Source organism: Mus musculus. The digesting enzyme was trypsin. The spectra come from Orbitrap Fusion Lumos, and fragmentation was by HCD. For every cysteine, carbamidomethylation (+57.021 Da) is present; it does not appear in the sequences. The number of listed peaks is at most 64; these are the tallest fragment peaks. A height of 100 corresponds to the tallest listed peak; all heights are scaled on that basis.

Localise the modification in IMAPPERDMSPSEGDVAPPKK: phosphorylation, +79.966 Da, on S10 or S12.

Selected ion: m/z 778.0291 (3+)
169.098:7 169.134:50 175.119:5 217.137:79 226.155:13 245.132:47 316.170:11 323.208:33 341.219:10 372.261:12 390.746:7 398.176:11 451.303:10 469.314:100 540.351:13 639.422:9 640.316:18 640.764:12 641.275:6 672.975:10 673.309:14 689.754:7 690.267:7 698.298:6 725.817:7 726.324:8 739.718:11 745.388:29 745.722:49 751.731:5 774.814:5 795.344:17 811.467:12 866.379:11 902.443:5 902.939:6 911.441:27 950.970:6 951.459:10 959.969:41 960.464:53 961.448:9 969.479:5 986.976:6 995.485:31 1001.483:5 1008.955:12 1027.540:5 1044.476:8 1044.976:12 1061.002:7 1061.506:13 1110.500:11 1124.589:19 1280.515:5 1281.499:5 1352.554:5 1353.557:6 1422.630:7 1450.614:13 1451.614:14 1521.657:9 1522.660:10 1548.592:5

y10 at 1027.540 and y11 at 1124.589 can be matched with the modification on S10, but not with it on S12. S10 is the site: IMAPPERDMS[Phospho]PSEGDVAPPKK.

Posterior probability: 0.99
Marked peaks:
y3 372.261
y4 469.314
y5 540.351
y6 639.422
y8 811.467
y10 1027.540
y11 1124.589
y13 1422.630
y18^2 1008.955
y18^3 672.975
y19^2 1044.476
b2 245.132
b3 316.170
y4-H2O 451.303
y17-H3PO4^2 911.441
y18-H3PO4^2 959.969
y19-H3PO4^2 995.485
y20-H3PO4^2 1061.002
b10-H3PO4 1110.500
a2 217.137
int. AP 169.098
int. PK 226.155
int. PPK 323.208
int. PPERDM 726.324
y18^3 13C 673.309
y18-H3PO4^2 13C 960.464
y19^2 13C 1044.976
y20-H3PO4^2 13C 1061.506